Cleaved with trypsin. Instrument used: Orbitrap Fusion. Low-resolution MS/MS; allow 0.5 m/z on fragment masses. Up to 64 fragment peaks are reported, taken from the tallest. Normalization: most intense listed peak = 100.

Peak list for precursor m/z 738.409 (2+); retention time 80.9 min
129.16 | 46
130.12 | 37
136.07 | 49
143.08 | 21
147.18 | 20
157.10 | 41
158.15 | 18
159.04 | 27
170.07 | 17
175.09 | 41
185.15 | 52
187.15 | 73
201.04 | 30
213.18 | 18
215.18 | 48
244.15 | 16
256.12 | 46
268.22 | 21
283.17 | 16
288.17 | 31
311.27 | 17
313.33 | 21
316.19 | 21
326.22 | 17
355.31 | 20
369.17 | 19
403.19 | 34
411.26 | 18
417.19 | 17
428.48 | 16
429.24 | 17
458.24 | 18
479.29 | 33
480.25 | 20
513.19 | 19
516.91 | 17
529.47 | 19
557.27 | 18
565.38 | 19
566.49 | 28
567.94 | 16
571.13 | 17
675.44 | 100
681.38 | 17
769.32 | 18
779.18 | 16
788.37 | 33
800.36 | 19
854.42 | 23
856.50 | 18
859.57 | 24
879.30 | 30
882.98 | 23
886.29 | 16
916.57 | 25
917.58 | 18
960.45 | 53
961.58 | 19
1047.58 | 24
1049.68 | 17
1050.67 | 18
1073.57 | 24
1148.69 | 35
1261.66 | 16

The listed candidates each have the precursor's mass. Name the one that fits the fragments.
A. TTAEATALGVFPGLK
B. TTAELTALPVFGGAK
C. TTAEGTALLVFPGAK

Selected: B, TTAELTALPVFGGAK.

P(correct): 99%
Peak identities:
ion	m/z
y1-18	129.16
y1	147.18
a2	175.09
b2-18	185.15
y2-17	201.04
b3-18	256.12
b4	403.19
y5	479.29
y7	675.44
y8	788.37
y9	859.57
y10	960.45
y10 iso1	961.58
y11	1073.57